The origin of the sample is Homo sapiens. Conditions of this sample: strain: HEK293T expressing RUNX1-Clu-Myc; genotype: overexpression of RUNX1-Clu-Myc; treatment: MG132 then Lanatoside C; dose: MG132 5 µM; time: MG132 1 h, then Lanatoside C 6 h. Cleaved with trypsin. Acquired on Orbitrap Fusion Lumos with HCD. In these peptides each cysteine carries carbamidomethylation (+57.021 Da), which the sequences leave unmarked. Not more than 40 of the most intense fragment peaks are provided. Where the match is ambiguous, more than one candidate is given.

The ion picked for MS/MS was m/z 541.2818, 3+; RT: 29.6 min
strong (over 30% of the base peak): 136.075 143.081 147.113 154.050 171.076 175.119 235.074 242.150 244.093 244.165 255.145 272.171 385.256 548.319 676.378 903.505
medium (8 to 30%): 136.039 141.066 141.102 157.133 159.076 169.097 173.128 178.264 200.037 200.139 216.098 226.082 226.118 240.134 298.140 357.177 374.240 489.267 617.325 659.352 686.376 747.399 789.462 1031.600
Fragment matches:
m/z 175.119: y1
m/z 272.171: y2
m/z 385.256: y3
m/z 548.319: y4
m/z 676.378: y5
m/z 789.462: y6
m/z 903.505: y7
m/z 1031.600: y8
m/z 235.074: b2
m/z 255.145: y2-NH3
m/z 659.352: y5-NH3
m/z 171.076: b2-CH4SO
m/z 216.098: int NE-CO
m/z 226.082: int NE-H2O
m/z 242.150: int LQ
m/z 244.093: int NE
m/z 357.177: int NEI
m/z 136.075: imm(Y)
Candidate: SM[Oxidation]NEIKNLQYLPR (secure, 99%)
Modified residues: oxidation on M2
Molecular formula: C70H116N20O22S
Calculated monoisotopic mass: 1620.8294 Da
Share of listed intensity explained: 62%
Bonds covered: 9 of 12
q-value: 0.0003
Observed mass: 1620.824 Da
Order not fixed by the main ion series: S1-M2, N3-I5